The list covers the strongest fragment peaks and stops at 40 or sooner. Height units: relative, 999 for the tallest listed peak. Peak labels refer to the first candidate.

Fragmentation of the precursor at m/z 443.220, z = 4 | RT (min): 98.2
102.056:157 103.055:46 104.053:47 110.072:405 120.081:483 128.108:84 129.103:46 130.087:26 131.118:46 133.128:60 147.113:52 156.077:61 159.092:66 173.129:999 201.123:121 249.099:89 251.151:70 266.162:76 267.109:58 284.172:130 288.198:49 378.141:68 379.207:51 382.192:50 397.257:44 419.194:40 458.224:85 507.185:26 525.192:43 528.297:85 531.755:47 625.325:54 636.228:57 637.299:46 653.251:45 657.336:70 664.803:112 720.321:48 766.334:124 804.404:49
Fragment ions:
| m/z | ion |
|---|---|
| 102.056 | immonium E |
| 104.053 | immonium M |
| 110.072 | immonium H |
| 120.081 | immonium F |
| 129.103 | y(1)-H2O |
| 130.087 | y(1)-NH3 |
| 147.113 | y(1) |
| 173.129 | a(2) |
| 201.123 | b(2) |
| 249.099 | int HE-H2O |
| 251.151 | int LH |
| 266.162 | y(2)-H2O |
| 267.109 | int HE |
| 284.172 | y(2) |
| 379.207 | int IQH |
| 382.192 | int MLH |
| 397.257 | y(3) |
| 458.224 | y(7)-H2O^2+ |
| 525.192 | int HEEE |
| 528.297 | y(4) |
| 531.755 | y(8)^2+ |
| 657.336 | y(5) |
| 664.803 | y(10)^2+ |
| 720.321 | y(11)-NH3^2+ |
| 804.404 | y(6) |
Peptide call: SIIQHEEEFEMLHK (confident)
Matched intensity: 80% | Bond coverage: 9 of 13 | From protein: Chromodomain-helicase-DNA-binding protein 2 (CHD2, O14647) | Taxon: Homo sapiens | Precursor neutral mass: 1768.851 Da

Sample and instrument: The origin of the sample is Homo sapiens. Recorded for this sample: material: cultured cells; method: SILAC triplex (light, medium, heavy), Q Exactive HCD DDA; mixed cell types: embryonic stem cells, embryonic stem cell-derived MSC, bone marrow-derived MSC; extract: nuclear protein fraction; fraction: 3. Proteins were proteolysed with trypsin. Spectra were acquired by HCD fragmentation.